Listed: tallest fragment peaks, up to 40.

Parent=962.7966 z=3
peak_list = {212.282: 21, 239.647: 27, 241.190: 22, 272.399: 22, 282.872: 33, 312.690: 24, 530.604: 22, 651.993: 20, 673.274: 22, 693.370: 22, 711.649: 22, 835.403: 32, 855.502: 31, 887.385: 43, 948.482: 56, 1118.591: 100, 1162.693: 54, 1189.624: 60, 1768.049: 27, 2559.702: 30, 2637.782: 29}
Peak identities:
* 693.370 = y13++
* 835.403 = y7
* 887.385 = b8
* 948.482 = y8
* 1118.591 = y10
* 1189.624 = y11
Top hit: TPATTWNDPTEETGPVAGILDTETLEK
Confidence in the match: low
Lower-ranked matches: none close

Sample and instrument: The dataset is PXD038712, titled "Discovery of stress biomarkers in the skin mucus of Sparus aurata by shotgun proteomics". This one is from Sparus aurata. Experimental condition: material: skin mucus; treatment: hypoxia. Cleaved with trypsin. Spectra were acquired on Q Exactive.